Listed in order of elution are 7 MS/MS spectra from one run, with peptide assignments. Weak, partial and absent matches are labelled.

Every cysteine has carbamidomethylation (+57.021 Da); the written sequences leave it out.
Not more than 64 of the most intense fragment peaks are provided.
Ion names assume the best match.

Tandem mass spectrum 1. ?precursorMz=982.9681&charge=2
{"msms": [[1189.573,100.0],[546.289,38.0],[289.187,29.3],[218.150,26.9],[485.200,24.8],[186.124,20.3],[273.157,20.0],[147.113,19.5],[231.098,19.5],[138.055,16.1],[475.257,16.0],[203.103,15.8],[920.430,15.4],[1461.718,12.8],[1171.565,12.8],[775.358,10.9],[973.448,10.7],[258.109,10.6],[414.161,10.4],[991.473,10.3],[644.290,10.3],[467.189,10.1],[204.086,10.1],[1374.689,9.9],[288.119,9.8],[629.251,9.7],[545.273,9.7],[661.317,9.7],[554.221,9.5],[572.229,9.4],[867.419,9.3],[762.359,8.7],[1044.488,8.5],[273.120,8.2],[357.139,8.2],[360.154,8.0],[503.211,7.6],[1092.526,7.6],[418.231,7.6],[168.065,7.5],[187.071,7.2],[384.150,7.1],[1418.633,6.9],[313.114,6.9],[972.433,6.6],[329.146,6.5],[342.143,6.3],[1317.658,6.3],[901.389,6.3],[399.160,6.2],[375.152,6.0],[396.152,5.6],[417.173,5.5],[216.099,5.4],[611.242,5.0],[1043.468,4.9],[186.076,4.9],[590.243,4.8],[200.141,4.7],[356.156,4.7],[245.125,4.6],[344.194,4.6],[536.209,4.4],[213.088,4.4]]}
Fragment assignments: y1 147.113; y2 218.150; y3 289.187; y4 418.231; y5 475.257; y6 546.289; y7 661.317; y8 762.359; y10 920.430; y11 991.473; y12 1092.526; y13 1189.573; y14 1317.658; y15 1374.689; y16 1461.718; y20^2+ 867.419; b2 231.098; b3 288.119; b4 375.152; b6 503.211; b7 590.243; b9 775.358; b12 1044.488; b16 1418.633; y2-18 200.141; y7-17 644.290; y13-18 1171.565; b2-18 213.088; b4-18 357.139; b5-18 414.161; b6-18 485.200; b7-18 572.229; b8-18 629.251; a2 203.103; internal GK 186.124; internal EG 187.071; internal SGA 216.099; internal AGE 258.109; internal GSGA 273.120; internal SGK 273.157; internal AGEA 329.146; internal ASGK 344.194
Shortlist: {"TEGSGASGKPTAGTTDAGEAAK as its M+1 isotope": 0.99}
Elemental formula: C78H130N24O35
Explained intensity: 79%
Protein: MAP7 domain containing 2 (XPC, A0ABI7VXS1)
Organism: Felis catus

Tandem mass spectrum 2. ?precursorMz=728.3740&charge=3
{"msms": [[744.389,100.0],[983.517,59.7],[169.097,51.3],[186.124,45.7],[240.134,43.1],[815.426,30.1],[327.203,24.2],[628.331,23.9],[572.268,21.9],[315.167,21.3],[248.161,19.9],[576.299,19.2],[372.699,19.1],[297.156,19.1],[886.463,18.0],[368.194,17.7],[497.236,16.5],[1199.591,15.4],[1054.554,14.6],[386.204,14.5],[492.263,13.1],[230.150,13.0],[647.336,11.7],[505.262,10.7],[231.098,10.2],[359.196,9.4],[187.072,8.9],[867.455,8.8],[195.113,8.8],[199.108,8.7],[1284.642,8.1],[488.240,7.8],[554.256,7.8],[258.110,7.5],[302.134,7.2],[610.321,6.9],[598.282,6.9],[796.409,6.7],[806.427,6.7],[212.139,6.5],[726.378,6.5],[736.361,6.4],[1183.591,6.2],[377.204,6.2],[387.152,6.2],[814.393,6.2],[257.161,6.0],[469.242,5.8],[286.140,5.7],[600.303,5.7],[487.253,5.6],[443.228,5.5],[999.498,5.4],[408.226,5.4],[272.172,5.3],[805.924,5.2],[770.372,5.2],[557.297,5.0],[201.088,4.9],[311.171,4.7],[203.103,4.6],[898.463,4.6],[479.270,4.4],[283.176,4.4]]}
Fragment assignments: y2 248.161; y3 377.204; y4 505.262; y5 576.299; y6 647.336; y7 744.389; y7^2+ 372.699; y8 815.426; y9 886.463; y10 983.517; y10^2+ 492.263; y11 1054.554; y12 1183.591; y13 1284.642; y16^2+ 805.924; b2 186.124; b3 315.167; b4 386.204; b5 443.228; b6 572.268; b8 770.372; b9 898.463; b12 1199.591; b12^2+ 600.303; y2-18 230.150; y3-18 359.196; y4-18 487.253; y4-17 488.240; y7-18 726.378; b2-17 169.097; b3-18 297.156; b4-18 368.194; b6-18 554.256; internal GE 187.072; internal PT 199.108; internal EA 201.088; internal TE-28 203.103; internal TE 231.098; internal APA 240.134; internal QE 258.110; internal TEA 302.134; internal APAA 311.171; internal PTK 327.203; internal EAGE 387.152; internal PAAPA 408.226; internal PAAQE 497.236; internal PTKTE 557.297; internal PAAQET 598.282; internal PTKTEA 628.331; y16^2+ isotope 806.427
Shortlist: {"GKEAGEPTKTEAPAAPAAQETK as its M+1 isotope": 0.99}
Elemental formula: C92H152N26O35
Explained intensity: 90%
Protein: Brain abundant membrane attached signal protein 1 (BASP1, A0ABI7YMM6)
Organism: Felis catus

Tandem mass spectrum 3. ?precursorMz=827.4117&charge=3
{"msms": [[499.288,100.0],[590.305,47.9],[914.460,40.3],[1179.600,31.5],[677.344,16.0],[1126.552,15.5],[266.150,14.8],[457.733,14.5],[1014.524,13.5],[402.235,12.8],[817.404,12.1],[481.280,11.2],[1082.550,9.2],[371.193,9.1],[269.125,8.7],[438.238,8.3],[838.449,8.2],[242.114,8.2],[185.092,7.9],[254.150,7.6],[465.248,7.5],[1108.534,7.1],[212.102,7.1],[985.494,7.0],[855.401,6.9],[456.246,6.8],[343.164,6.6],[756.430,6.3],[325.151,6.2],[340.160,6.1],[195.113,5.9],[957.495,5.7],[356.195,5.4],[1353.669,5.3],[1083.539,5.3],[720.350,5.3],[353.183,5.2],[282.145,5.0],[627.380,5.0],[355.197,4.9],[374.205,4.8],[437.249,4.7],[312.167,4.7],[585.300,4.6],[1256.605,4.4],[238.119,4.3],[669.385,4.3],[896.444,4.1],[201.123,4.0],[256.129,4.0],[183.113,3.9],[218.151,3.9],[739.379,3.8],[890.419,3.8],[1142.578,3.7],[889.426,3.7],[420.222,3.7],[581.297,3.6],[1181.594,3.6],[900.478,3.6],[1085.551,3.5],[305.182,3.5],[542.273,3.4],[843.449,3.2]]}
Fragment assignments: y2 218.151; y3 305.182; y4 402.235; y5 499.288; y7 669.385; y8 756.430; y9 843.449; y10 900.478; y11 957.495; y12 1014.524; y13 1085.551; y14 1142.578; y16 1256.605; y17 1353.669; y17^2+ 677.344; b4 374.205; b7 585.300; b9 739.379; b10 838.449; b14 1126.552; y2-17 201.123; y5-18 481.280; y15-18 1181.594; y23-18^2+ 890.419; b4-18 356.195; b6-17^2+ 256.129; b14-18 1108.534; internal SP 185.092; internal PP 195.113; internal PGG 212.102; internal GSP 242.114; internal PGV 254.150; internal GGPG 269.125; internal PPS 282.145; internal PGGGA 340.160; internal TGSP 343.164; internal PPSA 353.183; internal SGLP 355.197; internal PGGPGV 465.248
Shortlist: {"KTGSPGGPGVGSGSPGGGAGGGSSGLPPSAK as its M+1 isotope": 0.99}
Elemental formula: C102H167N33O39
Explained intensity: 57%
Protein: Dynein light intermediate chain (DYNC1LI1, A0ABI7WZB2)
Organism: Felis catus

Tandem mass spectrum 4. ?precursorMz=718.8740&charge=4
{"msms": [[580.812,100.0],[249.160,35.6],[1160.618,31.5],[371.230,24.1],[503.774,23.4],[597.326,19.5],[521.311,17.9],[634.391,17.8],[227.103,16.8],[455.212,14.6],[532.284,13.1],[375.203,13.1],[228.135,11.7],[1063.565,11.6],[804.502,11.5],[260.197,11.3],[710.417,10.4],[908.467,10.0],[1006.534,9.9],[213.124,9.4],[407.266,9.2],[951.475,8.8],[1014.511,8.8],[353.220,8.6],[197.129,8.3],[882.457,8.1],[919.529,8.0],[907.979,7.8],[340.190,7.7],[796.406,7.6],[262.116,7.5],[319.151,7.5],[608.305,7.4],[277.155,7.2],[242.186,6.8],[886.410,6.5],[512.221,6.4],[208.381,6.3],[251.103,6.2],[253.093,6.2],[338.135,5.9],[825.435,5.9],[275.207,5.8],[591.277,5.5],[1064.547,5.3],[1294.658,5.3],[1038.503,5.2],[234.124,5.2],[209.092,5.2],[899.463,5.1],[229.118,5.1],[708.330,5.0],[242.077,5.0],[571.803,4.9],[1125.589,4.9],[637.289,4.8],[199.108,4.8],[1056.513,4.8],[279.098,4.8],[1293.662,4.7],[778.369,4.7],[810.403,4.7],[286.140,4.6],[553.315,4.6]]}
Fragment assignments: y2 260.197; y3 407.266; y4 521.311; y5 634.391; y7 804.502; y8 919.529; y12 1293.662; y17^2+ 907.979; y18^2+ 951.475; b2 242.186; b3 371.230; b5 597.326; b6 710.417; b7 825.435; b8 882.457; b10 1056.513; y11-18 1160.618; y11-18^2+ 580.812; y17-17^2+ 899.463; y20-18^2+ 1014.511; b3-18 353.220; b10-18 1038.503; internal PV 197.129; internal EP-28 199.108; internal EP-18 209.092; internal EP 227.103; internal IN 228.135; internal LD 229.118; internal HD 253.093; internal LDG 286.140; internal IEP 340.190; internal INF 375.203; internal PELD 455.212; y12 isotope 1294.658
Shortlist: {"KIEPELDGSSPVTSHDASTN(deam)GLINFIK as its M+2 isotope": 0.90}
Elemental formula: C125H200N32O45
Explained intensity: 64%
Protein: Glucose-6-phosphate isomerase (GPI, A0ABI7XMM7)
Organism: Felis catus

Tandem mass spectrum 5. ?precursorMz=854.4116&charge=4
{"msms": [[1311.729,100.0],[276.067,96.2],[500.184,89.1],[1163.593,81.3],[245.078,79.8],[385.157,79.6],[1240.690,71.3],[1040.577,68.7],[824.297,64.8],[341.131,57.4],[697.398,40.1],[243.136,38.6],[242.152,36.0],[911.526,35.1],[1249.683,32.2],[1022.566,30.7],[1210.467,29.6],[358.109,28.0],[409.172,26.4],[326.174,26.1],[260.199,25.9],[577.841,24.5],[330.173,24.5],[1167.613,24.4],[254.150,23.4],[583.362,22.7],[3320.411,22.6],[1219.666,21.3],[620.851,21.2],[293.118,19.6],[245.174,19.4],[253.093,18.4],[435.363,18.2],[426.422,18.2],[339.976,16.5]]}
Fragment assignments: y2 260.199; y5 583.362; y6 697.398; y8 911.526; y9 1040.577; y11 1240.690; y11^2+ 620.851; y12 1311.729; b2 243.136; y9-18 1022.566; b3-18 385.157; b4-18 500.184; internal ED 245.078; internal DH 253.093; internal CD 276.067
Shortlist: {"ELCDYFVDHMGDYEDVLASLETLNHSVLK as its M+2 isotope": 0.90}
Elemental formula: C150H226N36O51S2
Explained intensity: 57%
Protein: N-terminal EF-hand calcium binding protein 2 (NECAB2, A0ABI7WLF3)
Organism: Felis catus

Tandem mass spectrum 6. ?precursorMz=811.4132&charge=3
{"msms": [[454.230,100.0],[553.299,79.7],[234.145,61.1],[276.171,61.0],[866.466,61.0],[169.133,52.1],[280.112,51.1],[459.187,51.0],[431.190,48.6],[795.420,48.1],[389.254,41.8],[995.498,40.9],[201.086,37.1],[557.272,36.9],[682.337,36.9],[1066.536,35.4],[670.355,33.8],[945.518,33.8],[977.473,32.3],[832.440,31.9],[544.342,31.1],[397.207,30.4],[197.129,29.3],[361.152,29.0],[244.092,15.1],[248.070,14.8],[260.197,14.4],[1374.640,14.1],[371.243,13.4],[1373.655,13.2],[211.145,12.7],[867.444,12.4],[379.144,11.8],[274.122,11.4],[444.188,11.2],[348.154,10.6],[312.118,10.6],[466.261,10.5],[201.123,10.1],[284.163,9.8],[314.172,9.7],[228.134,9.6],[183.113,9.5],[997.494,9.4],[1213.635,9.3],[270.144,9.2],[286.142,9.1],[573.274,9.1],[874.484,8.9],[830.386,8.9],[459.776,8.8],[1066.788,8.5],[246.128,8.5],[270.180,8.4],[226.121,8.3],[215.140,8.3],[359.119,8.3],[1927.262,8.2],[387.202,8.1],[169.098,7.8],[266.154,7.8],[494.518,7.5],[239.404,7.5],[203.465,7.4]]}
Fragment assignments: y2 234.145; y3 397.207; y4 454.230; y5 553.299; y6 682.337; y7 795.420; y8 866.466; y9 995.498; y10 1066.536; y12 1373.655; b2 276.171; b3 389.254; b7 832.440; b8 945.518; b3-18 371.243; internal PV-28 169.133; internal PV 197.129; internal AE 201.086; internal IP 211.145; internal CL-28 246.128; internal SC 248.070; internal CL 274.122; internal PVS 284.163; internal EAL 314.172; internal FAE 348.154; internal SCL 361.152; internal CFA 379.144; internal PVSC 444.188; internal PVSCL 557.272; internal PVSCLI 670.355
Shortlist: {"FKIPVSCLICFAEALEVGYSK as its M+1 isotope": 0.99}
Elemental formula: C112H175N25O31S2
Explained intensity: 67%
Protein: Phosphodiesterase (PDE1A, A0ABI7ZAR6)
Organism: Felis catus

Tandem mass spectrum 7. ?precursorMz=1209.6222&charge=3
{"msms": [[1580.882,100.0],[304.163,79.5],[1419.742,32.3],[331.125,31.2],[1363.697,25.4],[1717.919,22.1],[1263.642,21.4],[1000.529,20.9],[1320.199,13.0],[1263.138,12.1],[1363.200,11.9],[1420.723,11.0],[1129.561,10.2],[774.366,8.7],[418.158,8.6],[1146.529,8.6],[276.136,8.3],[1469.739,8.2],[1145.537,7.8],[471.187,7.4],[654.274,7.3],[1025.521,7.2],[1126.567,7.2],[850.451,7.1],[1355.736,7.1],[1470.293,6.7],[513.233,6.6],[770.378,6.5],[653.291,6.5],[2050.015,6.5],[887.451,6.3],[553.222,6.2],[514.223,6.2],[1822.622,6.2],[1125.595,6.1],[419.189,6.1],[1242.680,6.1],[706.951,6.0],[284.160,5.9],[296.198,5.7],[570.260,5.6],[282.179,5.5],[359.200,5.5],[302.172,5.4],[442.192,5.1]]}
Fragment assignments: y2 304.163; y3 419.189; y6 774.366; y7 887.451; y8 1000.529; y10 1242.680; y11 1355.736; y13 1580.882; y14 1717.919; y17 2050.015; y17^2+ 1025.521; y19^2+ 1125.595; y21^2+ 1263.138; y23^2+ 1363.200; y24^2+ 1419.742; b3 302.172; y14-18^2+ 850.451; b3-18 284.160; b5-18 513.233; b5-17 514.223; b8-18 770.378; internal FQ 276.136; internal TND 331.125; internal TNDS 418.158; y21^2+ isotope 1263.642; y23^2+ isotope 1363.697
Shortlist: {"SITNDSAVLSLFQSINSMHPQLLELLNQLDER as its M+1 isotope": 0.75, "SITNDSAVLSLFQ(deam)SINSMHPQLLELLNQLDER": 0.10}
Deamidation and a 13C precursor both add about 1 Da.
Protein: Hepatocyte growth factor-regulated tyrosine kinase substrate (HGS, A0ABI7ZP91)
Organism: Felis catus

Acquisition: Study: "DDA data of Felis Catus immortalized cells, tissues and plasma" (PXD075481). Sample from Felis catus. Sample details: material: brain tissue; health: healthy. Proteins were digested with trypsin. Setup: Q Exactive HF, HCD.